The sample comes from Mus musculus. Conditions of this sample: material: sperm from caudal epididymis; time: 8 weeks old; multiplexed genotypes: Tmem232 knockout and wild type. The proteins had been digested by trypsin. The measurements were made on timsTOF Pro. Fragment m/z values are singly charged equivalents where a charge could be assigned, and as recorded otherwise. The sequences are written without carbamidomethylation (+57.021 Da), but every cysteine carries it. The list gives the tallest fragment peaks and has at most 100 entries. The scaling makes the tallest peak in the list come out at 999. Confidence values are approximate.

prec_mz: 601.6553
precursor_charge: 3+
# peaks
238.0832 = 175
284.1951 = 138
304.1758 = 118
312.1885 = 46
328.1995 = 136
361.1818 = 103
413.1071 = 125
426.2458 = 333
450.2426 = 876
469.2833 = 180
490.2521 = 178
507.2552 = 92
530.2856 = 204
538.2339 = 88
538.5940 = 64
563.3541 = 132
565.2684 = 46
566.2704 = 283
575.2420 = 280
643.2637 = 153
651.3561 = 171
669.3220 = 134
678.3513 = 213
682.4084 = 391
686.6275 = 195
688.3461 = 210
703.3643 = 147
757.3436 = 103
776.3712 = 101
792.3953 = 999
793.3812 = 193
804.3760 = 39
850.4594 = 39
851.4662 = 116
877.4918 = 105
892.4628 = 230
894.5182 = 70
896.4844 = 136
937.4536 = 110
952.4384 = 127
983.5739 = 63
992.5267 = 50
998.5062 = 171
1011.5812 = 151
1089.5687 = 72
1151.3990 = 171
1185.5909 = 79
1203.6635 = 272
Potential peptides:
  TEELKPLTVNLDFQR: 90%
Mods: none; Calculated mass: 1801.9574 Da; Protein: Acid ceramidase (Asah1, Q9WV54); Residues whose order the peaks leave open: E2-V9, F13-R15
Fragment ions:
ion	m/z
internal PLT	312.1885
y3	450.2426
y4	565.2684
y5	678.3513
y6	792.3953
y14^2	851.4662
a9	983.5739
b9	1011.5812